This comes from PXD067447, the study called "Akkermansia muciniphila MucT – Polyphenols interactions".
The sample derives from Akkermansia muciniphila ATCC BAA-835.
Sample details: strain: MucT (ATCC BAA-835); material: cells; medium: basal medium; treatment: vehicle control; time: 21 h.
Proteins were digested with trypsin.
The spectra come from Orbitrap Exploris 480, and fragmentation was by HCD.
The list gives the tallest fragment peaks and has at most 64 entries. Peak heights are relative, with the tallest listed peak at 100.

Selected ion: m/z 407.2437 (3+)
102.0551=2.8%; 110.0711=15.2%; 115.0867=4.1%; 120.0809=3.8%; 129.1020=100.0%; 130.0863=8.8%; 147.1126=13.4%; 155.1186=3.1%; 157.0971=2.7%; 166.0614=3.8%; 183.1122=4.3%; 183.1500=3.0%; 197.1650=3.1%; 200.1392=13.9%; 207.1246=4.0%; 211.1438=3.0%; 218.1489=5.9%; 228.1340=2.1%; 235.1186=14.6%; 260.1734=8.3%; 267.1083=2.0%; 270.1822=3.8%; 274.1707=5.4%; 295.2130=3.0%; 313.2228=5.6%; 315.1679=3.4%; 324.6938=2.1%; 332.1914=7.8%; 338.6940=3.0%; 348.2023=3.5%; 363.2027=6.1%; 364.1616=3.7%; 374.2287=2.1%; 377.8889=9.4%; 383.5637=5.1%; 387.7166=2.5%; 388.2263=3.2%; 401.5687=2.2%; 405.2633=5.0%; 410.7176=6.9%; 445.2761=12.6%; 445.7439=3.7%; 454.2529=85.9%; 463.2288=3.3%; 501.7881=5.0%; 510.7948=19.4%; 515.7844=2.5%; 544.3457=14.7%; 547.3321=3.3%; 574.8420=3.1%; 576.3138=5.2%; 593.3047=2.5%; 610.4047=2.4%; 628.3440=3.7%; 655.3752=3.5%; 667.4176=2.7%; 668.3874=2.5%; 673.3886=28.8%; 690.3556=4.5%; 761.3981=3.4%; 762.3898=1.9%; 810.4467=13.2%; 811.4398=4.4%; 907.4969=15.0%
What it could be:
1) AKIPHEVLNAK (prob. 0.99)
Elemental formula: C55H94N16O15; Theoretical neutral mass: 1218.7085 Da; Mass error: +0.7 ppm; Share of listed intensity explained: 83%; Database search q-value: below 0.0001; Protein match: Protein translocase subunit SecA (secA, B2UPV6); Location: 645-655; Taxon: Akkermansia muciniphila; Residues the ladder does not order: none
Fragment annotation:
ion	m/z
y1 +K	147.1126
y2 +A	218.1489
y3 +N	332.1914
y4 +L	445.2761
y5 +V	544.3457
y6 +E	673.3886
y7 +H	810.4467
y8 +P	907.4969
y8^2	454.2529
y9^2 +I	510.7948
y10^2 +K	574.8420
y10^3	383.5637
b2 +AK	200.1392
b3 +I	313.2228
b5 +PH	547.3321
b5^2	274.1707
b6^2 +E	338.6940
b7^2 +V	388.2263
b9^2 +LN	501.7881
y1-18	129.1020
y1-17	130.0863
y3-17	315.1679
y6-18	655.3752
y8-17^2	445.7439
b2-17	183.1122
b3-18	295.2130
precursor-17^3	401.5687
internal IP-28	183.1500
internal PH-28	207.1246
internal IP	211.1438
internal LN	228.1340
internal PH	235.1186
internal HE	267.1083
internal IPH	348.2023
internal PHE	364.1616
internal PHEV	463.2288
internal PHEVL	576.3138
internal PHEVLN	690.3556
E immonium	102.0551
H immonium	110.0711